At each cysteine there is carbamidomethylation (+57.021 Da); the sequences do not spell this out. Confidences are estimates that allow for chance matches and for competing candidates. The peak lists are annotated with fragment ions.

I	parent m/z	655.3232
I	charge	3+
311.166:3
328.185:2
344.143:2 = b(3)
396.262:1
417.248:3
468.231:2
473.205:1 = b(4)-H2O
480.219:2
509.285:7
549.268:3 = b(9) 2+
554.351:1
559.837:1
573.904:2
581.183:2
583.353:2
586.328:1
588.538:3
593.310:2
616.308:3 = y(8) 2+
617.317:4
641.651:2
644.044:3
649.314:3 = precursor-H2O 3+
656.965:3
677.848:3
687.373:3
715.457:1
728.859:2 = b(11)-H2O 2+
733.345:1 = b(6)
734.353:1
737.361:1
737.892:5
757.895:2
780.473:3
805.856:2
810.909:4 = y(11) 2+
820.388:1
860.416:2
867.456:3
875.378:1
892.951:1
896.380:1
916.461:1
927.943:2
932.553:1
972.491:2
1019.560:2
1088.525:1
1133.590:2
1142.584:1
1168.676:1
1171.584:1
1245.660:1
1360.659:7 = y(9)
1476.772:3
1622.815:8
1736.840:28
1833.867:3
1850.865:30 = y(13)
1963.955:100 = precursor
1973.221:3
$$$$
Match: LDDFLELNHK[+86.0368]YWER
Confidence: 40%

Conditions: The sample material stems from Mus musculus. Recorded for this sample: material: kidney. Cleavage enzyme: trypsin. Instrument of acquisition: timsTOF Pro. Fragments with a clear isotope pattern were recalculated as singly charged ions.